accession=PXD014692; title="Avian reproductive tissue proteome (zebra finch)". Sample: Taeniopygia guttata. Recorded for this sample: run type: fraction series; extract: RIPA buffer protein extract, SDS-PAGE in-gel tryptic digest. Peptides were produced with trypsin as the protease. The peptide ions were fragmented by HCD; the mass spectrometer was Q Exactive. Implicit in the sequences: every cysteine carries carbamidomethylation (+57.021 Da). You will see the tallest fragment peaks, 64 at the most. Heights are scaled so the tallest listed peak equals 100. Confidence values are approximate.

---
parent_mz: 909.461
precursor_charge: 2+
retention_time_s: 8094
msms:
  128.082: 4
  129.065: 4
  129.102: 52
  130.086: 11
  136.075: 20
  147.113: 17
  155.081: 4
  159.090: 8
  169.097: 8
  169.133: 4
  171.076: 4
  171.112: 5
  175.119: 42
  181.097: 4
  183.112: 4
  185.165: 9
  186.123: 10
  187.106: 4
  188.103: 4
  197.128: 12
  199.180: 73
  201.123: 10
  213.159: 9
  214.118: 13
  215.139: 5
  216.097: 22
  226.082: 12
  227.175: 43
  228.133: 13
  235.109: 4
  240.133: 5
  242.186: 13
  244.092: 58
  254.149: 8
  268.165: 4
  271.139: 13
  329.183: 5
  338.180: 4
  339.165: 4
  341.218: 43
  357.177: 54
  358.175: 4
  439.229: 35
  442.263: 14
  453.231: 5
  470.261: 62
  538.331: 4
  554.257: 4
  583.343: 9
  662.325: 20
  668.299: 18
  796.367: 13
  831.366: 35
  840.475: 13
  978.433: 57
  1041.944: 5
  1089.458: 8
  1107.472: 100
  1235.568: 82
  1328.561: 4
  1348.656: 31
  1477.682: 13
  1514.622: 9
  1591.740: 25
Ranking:
1) IINELKEFYNDTYR (very high, 99%)
Modifications: none
Elemental formula: C83H124N20O26
Explained intensity: 76%
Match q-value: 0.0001
Precursor neutral mass: 1816.907 Da
Order not fixed by the main ion series: none
Matched peaks: 175.12 = y_1; 338.18 = y_2; 439.23 = y_3; 554.26 = y_4; 668.30 = y_5; 831.37 = y_6; 978.43 = y_7; 1107.47 = y_8; 1235.57 = y_9; 1348.66 = y_10; 1477.68 = y_11; 1591.74 = y_12; 796.37 = y_12^2; 227.18 = b_2; 341.22 = b_3; 470.26 = b_4; 583.34 = b_5; 840.48 = b_7; 1089.46 = y_8-18; 453.23 = b_4-17; 199.18 = a_2; 442.26 = a_4; 216.10 = internal-NE-28; 226.08 = internal-NE-18; 228.13 = internal-IN; 242.19 = internal-LK; 244.09 = internal-NE; 339.17 = internal-INE-18; 357.18 = internal-INE; 136.08 = immonium Y